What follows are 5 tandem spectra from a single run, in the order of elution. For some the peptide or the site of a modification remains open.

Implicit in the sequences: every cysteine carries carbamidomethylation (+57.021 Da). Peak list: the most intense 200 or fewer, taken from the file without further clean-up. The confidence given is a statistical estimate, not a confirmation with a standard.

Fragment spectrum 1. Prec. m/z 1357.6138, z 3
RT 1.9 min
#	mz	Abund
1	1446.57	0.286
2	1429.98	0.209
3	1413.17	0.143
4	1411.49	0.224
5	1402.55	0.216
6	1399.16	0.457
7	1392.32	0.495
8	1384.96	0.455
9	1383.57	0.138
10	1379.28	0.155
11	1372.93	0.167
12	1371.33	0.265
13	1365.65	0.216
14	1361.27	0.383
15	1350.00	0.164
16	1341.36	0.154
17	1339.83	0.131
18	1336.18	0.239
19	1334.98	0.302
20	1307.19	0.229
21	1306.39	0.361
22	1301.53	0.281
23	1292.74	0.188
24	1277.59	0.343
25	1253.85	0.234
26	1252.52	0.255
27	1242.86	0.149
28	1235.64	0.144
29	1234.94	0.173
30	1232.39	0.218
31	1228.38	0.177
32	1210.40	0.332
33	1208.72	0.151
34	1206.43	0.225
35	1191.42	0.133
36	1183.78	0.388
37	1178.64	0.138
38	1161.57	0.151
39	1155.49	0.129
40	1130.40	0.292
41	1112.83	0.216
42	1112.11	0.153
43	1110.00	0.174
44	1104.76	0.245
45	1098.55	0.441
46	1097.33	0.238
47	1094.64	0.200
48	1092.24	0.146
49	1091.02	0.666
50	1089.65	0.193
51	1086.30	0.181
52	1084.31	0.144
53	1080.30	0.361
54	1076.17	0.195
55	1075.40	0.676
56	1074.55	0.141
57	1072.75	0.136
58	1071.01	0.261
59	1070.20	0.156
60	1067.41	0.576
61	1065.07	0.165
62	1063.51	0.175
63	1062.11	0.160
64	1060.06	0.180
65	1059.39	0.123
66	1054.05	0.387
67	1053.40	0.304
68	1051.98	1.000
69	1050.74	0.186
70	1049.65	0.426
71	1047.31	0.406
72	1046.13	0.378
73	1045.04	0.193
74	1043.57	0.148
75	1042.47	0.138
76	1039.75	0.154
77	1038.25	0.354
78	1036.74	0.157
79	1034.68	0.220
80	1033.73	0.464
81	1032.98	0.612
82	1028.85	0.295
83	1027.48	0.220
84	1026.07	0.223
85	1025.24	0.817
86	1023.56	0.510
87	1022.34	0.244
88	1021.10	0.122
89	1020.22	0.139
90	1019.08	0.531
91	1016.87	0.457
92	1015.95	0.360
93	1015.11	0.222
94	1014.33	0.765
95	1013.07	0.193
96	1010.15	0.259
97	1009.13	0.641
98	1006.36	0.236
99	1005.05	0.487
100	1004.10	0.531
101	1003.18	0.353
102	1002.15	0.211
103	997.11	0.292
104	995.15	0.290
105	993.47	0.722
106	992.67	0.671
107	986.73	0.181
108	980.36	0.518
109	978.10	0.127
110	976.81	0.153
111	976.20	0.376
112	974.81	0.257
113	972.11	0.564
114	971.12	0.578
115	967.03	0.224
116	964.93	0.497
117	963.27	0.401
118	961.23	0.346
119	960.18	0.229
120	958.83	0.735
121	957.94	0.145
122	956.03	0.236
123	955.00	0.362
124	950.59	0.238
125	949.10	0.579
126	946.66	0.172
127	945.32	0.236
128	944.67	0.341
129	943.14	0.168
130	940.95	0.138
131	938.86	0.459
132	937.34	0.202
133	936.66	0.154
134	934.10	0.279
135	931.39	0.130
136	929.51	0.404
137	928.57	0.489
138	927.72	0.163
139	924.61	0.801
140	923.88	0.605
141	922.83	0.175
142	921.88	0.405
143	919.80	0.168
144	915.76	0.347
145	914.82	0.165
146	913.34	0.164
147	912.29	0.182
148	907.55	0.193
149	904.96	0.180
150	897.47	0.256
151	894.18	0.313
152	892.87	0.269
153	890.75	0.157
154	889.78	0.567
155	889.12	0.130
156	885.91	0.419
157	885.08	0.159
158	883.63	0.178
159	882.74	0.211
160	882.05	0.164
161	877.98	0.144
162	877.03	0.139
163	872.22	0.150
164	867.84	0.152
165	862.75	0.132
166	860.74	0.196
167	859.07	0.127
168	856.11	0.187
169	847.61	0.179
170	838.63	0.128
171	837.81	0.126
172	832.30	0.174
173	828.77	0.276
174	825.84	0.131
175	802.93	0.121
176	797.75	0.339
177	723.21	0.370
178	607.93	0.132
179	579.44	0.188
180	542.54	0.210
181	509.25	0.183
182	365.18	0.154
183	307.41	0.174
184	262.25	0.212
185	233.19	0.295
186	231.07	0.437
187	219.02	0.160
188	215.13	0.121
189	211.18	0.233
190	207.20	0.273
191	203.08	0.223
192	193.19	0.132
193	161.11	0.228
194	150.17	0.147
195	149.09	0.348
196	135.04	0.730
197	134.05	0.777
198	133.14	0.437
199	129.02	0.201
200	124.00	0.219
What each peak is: none
Best hit: unidentified

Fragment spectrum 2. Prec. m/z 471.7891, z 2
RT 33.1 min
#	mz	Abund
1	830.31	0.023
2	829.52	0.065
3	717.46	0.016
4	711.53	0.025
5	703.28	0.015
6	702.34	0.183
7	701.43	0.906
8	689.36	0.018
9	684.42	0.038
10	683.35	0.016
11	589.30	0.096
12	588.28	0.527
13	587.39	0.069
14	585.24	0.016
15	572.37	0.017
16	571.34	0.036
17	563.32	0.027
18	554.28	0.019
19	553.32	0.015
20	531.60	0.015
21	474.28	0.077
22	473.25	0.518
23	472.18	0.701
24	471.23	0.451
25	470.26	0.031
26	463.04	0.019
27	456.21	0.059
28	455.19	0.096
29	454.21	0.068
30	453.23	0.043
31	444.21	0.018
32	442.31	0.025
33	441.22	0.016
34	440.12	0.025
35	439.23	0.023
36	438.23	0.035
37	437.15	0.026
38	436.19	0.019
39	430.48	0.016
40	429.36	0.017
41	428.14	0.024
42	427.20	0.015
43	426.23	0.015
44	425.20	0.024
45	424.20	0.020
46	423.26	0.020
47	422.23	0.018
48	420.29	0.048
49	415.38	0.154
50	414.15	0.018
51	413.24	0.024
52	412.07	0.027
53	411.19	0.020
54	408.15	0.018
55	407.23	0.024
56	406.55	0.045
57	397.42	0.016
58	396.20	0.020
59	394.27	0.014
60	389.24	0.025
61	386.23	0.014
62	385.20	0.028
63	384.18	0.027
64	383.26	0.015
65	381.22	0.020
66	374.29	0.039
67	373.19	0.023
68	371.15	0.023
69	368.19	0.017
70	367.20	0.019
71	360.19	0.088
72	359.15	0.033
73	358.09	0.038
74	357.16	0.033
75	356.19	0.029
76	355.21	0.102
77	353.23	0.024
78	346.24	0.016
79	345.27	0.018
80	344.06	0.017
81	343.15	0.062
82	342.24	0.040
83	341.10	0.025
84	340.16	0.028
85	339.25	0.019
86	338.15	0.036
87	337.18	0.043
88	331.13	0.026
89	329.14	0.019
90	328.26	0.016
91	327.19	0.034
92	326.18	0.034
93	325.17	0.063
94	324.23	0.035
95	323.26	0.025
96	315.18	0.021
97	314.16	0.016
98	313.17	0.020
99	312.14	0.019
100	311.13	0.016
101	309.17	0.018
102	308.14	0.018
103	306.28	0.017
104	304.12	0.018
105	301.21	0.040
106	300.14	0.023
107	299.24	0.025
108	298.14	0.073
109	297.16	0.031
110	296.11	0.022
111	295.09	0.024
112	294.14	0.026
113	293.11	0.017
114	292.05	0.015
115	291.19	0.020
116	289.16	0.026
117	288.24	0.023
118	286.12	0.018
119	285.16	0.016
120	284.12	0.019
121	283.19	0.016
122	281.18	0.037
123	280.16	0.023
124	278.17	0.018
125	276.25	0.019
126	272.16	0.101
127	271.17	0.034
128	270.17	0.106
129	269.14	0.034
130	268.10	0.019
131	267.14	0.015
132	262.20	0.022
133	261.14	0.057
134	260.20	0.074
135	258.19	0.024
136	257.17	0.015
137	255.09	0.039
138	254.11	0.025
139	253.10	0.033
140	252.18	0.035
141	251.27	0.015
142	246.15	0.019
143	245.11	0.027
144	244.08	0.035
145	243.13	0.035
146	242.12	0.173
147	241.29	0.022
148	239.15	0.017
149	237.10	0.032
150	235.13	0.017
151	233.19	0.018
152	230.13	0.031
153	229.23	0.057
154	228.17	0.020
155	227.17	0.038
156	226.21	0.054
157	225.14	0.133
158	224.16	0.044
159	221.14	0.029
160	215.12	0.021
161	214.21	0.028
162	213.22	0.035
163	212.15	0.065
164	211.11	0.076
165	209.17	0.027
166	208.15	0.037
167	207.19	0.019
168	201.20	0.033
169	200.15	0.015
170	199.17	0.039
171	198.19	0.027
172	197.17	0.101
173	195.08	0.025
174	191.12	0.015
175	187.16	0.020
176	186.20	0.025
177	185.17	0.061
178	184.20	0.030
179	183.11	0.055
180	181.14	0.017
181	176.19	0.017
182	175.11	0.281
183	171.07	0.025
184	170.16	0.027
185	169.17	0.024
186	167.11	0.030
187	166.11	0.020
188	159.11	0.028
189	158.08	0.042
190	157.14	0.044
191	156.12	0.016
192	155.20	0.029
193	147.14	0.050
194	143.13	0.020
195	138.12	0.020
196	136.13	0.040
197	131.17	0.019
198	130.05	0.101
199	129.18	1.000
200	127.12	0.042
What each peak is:
| m/z | ion |
|---|---|
| 175.11 | y1 +R |
| 289.16 | y2 +N |
| 360.19 | y3 +A |
| 588.28 | y5 +DL |
| 701.43 | y6 +I |
| 415.38 | y7^2 +K |
| 242.12 | b2 +LK |
| 355.21 | b3 +I |
| 272.16 | y2-NH3 |
| 224.16 | b2-H2O |
| 225.14 | b2-NH3 |
| 453.23 | b4-NH3 |
| 356.19 | b3+i |
| 589.30 | y5+i |
| 702.34 | y6+i |
Best hit: LKIDLANR
Confidence: 0.90

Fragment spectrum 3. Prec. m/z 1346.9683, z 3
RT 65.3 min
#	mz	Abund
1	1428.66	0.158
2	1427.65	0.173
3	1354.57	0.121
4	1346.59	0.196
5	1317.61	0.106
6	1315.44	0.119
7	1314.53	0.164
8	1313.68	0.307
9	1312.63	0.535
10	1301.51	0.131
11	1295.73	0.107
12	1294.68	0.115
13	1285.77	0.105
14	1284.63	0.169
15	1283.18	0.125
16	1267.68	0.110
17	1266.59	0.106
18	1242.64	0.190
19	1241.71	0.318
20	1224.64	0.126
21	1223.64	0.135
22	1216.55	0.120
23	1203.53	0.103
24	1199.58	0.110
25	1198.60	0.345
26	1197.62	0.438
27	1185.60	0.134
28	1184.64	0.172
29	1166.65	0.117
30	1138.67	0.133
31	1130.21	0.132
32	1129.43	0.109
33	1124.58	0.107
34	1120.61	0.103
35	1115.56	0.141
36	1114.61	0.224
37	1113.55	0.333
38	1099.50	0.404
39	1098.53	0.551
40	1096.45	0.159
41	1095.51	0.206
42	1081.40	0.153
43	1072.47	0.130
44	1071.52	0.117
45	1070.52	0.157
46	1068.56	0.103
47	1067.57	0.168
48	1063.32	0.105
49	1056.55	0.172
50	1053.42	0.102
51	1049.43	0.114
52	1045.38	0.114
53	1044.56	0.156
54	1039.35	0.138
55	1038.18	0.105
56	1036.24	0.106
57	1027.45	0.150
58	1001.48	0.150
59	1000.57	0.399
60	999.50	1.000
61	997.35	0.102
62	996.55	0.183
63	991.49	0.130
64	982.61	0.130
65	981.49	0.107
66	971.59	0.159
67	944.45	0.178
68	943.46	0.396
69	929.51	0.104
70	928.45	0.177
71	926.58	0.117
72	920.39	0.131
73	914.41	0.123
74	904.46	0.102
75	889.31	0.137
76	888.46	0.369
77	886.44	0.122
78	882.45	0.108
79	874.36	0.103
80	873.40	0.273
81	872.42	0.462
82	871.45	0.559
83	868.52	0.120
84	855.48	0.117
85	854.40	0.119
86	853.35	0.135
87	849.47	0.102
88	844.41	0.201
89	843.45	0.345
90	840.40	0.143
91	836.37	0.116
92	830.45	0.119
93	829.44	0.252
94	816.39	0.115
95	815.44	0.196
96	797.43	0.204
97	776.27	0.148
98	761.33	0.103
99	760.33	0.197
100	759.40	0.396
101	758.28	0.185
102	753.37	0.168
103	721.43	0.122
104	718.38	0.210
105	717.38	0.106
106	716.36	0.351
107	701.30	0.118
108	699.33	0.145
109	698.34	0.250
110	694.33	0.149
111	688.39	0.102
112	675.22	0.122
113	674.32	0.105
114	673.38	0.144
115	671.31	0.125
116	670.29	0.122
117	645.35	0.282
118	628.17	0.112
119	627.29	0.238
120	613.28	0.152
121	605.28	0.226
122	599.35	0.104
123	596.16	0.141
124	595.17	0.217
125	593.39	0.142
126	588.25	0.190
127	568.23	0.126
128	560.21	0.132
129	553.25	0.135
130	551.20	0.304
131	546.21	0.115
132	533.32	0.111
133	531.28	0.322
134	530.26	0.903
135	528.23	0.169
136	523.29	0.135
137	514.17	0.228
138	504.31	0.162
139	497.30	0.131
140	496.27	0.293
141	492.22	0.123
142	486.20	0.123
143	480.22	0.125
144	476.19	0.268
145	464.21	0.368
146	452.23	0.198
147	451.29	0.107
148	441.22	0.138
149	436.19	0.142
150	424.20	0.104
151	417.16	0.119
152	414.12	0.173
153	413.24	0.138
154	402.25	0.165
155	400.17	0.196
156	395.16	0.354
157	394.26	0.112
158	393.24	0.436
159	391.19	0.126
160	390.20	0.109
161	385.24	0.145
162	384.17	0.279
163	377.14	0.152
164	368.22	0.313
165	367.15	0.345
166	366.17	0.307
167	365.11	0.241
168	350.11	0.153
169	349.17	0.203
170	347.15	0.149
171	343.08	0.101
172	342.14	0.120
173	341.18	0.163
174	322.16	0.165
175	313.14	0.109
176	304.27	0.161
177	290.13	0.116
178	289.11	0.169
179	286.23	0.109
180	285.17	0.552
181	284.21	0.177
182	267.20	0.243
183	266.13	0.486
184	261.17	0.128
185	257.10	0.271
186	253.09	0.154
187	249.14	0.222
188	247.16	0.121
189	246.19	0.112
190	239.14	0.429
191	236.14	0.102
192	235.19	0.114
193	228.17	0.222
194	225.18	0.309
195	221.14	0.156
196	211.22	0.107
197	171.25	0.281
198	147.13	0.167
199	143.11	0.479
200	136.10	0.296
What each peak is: none
Best hit: unidentified

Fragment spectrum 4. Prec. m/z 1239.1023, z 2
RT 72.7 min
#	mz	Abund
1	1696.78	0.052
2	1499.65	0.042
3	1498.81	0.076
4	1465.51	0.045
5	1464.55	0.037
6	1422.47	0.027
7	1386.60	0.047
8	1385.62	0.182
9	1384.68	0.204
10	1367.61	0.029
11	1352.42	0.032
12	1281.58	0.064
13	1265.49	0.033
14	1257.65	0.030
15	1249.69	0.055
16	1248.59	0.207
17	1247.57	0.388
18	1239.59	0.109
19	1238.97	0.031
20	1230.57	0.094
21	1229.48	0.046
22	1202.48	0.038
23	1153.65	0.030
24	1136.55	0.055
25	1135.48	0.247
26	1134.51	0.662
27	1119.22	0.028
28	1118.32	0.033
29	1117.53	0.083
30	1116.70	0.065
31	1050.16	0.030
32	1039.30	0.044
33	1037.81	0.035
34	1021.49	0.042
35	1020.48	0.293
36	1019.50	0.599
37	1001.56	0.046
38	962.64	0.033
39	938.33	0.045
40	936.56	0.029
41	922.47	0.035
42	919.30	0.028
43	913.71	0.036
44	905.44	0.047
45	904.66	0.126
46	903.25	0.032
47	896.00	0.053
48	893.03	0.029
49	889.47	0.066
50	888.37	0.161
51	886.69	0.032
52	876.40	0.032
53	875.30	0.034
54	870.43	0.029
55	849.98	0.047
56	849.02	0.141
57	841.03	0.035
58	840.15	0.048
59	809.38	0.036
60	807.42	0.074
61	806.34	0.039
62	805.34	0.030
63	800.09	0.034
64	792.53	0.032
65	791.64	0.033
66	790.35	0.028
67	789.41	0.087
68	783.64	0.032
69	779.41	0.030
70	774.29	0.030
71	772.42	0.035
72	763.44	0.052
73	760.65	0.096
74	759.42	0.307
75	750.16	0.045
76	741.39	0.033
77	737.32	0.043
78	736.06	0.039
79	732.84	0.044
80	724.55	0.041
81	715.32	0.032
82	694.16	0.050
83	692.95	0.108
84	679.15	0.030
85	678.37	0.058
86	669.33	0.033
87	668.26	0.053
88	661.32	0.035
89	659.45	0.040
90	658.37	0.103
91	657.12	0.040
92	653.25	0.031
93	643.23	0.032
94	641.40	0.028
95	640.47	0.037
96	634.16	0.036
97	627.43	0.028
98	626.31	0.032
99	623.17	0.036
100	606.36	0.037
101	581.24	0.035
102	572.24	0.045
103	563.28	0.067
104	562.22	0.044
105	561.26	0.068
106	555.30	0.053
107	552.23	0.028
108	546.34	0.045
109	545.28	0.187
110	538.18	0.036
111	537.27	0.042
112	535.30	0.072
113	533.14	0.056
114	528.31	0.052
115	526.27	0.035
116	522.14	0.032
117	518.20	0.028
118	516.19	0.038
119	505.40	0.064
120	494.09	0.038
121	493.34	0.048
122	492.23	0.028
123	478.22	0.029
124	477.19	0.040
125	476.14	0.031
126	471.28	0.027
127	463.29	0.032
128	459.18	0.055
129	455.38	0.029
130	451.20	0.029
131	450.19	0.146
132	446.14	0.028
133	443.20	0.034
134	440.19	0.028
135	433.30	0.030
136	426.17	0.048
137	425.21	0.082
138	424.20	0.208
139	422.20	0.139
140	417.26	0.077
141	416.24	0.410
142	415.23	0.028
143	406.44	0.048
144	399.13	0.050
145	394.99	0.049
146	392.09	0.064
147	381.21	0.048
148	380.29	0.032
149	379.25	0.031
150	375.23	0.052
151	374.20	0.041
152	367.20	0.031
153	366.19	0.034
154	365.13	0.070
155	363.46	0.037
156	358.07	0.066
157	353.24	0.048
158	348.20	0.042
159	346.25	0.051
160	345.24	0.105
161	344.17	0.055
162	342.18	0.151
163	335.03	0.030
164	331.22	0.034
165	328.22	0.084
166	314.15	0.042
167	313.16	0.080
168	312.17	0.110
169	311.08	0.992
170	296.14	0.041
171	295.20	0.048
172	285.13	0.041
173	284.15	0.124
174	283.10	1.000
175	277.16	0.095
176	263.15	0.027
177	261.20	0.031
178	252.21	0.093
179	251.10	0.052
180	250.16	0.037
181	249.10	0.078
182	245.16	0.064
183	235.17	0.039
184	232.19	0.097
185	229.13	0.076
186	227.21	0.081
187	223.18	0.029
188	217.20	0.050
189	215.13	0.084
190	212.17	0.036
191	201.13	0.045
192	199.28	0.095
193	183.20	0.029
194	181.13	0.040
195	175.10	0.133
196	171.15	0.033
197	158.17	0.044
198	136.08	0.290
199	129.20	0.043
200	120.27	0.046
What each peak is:
| m/z | ion |
|---|---|
| 175.10 | y1 +R |
| 450.19 | b4 |
| 563.28 | b5 +L |
| 806.34 | b8 +AGD |
| 1020.48 | b10 +LT |
| 1134.51 | b11 +N |
| 1247.57 | b12 +L |
| 245.16 | b2-NH3 |
| 345.24 | b3-H2O |
| 545.28 | b5-H2O |
| 789.41 | b8-NH3 |
| 1117.53 | b11-NH3 |
| 422.20 | a4 |
| 606.36 | a6 |
| 136.08 | Imm-Y |
| 451.20 | b4+i |
| 790.35 | b8-NH3+i |
| 1021.49 | b10+i |
| 1135.48 | b11+i |
| 1248.59 | b12+i |
Best hit: FNTSLAGDLTNLVHGSHCSKYR
Confidence: 0.60
Lower-ranked matches: something else [0.40]

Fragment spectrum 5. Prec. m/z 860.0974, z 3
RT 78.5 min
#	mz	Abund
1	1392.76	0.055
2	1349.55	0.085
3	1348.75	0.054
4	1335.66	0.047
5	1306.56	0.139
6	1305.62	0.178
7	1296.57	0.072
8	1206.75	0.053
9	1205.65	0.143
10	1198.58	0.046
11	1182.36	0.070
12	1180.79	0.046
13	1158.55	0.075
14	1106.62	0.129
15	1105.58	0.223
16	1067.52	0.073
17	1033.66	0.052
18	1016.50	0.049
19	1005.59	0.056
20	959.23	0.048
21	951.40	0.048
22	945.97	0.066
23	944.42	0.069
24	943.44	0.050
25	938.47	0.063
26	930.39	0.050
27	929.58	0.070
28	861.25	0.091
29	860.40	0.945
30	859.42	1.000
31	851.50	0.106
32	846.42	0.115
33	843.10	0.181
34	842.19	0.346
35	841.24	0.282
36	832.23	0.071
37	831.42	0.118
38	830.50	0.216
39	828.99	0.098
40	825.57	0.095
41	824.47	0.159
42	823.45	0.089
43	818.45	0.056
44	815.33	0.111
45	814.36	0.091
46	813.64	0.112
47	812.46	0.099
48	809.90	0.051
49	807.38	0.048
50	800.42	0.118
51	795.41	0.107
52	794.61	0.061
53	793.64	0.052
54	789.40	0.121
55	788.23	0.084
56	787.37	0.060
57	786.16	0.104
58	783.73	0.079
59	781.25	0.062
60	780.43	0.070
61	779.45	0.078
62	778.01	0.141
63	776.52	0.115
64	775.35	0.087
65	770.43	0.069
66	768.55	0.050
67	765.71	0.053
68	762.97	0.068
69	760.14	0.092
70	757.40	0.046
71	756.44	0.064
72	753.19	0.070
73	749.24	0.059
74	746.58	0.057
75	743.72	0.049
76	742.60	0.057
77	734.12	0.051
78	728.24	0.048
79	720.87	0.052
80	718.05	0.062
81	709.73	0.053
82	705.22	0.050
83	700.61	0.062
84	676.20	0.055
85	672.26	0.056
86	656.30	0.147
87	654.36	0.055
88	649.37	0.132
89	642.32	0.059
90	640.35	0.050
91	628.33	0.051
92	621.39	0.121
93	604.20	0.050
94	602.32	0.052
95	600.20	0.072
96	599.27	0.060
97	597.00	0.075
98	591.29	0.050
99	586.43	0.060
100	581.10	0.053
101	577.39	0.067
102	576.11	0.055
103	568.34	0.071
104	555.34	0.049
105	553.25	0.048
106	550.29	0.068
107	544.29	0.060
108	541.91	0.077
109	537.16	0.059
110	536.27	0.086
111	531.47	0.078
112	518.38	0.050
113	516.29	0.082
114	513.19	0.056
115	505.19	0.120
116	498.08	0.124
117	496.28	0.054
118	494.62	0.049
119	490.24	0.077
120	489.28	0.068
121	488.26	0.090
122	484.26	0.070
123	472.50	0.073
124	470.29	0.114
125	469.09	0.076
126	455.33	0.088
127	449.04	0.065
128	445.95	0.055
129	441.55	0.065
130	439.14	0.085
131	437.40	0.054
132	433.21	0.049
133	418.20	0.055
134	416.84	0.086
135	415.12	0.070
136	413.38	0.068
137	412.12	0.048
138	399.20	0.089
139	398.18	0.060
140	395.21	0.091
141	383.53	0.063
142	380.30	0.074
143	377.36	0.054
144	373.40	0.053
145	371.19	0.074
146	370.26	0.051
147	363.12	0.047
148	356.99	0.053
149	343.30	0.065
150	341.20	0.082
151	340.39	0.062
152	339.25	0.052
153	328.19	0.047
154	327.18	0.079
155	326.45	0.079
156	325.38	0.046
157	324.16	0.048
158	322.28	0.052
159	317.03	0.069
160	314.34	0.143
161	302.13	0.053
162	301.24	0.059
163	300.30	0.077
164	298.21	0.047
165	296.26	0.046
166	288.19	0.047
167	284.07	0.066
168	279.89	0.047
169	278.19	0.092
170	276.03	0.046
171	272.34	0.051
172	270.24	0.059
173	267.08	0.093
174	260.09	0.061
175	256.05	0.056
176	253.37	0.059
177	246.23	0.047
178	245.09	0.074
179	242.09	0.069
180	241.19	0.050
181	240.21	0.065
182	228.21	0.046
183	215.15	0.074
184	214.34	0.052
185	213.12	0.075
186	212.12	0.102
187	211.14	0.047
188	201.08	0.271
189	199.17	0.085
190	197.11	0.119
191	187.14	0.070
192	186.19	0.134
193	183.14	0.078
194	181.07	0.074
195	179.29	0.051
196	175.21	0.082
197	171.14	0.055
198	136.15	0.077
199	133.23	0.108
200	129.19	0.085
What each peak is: none
Best hit: no confident match

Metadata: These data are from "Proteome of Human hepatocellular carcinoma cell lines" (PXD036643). This sample is of Homo sapiens origin. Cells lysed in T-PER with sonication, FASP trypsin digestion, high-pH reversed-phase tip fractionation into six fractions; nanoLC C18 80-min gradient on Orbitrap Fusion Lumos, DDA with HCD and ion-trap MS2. The sample: run type: fraction series; strain: HCCLM3; material: cultured cells; health: hepatocellular carcinoma; medium: DMEM with 10% fetal bovine serum; extract: whole-cell lysate tryptic peptides, high-pH reversed-phase fractionated; fraction: 5. Proteins were digested with trypsin. Fragmentation used: HCD. MS2 resolution: low (0.5 m/z tolerance).